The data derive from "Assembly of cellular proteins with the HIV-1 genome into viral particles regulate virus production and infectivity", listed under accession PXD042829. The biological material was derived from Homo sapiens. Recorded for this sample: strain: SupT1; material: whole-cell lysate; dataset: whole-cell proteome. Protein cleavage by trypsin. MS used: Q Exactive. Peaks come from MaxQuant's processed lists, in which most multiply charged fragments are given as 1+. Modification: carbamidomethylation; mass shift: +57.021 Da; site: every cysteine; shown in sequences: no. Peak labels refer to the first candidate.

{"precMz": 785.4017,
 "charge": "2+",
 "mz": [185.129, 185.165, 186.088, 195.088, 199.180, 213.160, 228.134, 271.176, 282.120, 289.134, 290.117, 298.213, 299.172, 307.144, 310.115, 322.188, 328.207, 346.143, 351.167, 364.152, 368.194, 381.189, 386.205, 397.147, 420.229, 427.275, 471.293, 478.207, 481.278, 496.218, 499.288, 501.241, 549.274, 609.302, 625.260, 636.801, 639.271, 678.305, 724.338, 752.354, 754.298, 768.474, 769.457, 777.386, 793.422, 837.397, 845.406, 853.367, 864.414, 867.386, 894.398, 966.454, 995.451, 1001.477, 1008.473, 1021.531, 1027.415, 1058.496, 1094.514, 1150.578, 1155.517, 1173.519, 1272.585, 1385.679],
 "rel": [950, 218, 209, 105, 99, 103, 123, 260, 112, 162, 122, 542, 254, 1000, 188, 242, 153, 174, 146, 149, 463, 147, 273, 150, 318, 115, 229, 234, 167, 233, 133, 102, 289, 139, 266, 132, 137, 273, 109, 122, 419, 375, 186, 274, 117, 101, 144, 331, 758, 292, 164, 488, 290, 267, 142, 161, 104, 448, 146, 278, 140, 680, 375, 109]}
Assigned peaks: 185.129 = b2 | 185.165 = internal IV-CO | 195.088 = internal GH | 213.160 = internal IV | 282.120 = internal GHS | 289.134 = y2-H2O | 290.117 = y2-NH3 | 298.213 = b3 | 307.144 = y2 | 310.115 = internal DGH | 381.189 = internal GHSV | 397.147 = internal DGHS | 420.229 = y3 | 501.241 = y8(2+) | 549.274 = y4 | 636.801 = y11(2+) | 678.305 = y5 | 777.386 = y6 | 793.422 = b8 | 864.414 = y7 | 1001.477 = y8 | 1021.531 = b10 | 1058.496 = y9 | 1150.578 = b11 | 1155.517 = y10-H2O | 1173.519 = y10 | 1272.585 = y11 | 1385.679 = y12
Ranked matches:
- AIIVDGHSVEELCK 99%
Molecular formula: C67H112N18O23S | Calculated mass: 1568.7868 Da | Bond coverage: 11 of 13 | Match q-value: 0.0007 | Taxon: Homo sapiens | Specificity: one end was not made by the enzyme